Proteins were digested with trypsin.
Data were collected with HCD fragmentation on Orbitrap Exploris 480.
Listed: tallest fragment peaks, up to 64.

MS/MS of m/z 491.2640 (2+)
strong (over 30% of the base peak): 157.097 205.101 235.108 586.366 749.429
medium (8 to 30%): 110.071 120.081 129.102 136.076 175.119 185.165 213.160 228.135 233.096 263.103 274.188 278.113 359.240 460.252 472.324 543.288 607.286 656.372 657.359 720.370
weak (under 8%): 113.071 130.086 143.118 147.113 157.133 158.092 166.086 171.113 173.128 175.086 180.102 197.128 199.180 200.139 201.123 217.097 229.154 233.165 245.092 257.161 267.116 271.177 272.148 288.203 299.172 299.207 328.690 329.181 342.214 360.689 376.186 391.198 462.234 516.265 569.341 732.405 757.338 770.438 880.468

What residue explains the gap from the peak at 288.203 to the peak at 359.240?
Subtraction gives 71.037, which matches the residue mass of alanine (A) (71.037).

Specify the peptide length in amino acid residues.
Peptide length = 8 residues.

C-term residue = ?
The residue is arginine (R).

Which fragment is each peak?
175.119 y1
288.203 y2
359.240 y3
472.324 y4
586.366 y5
749.429 y6
880.468 y7
233.096 b2
158.092 y1-NH3
271.177 y2-NH3
342.214 y3-NH3
569.341 y5-NH3
732.405 y6-NH3
205.101 a2
299.172 int NIA
391.198 int YNI
462.234 int YNIA
136.076 imm. Y

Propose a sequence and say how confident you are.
{"TMYNIAIR": "99%"}

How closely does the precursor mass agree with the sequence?
Compared with the calculated m/z (491.2629), the error amounts to +2.1 ppm.

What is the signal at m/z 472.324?
The identity of the m/z 472.324 peak is y4: the last 4 residues (IAIR), charge 1+.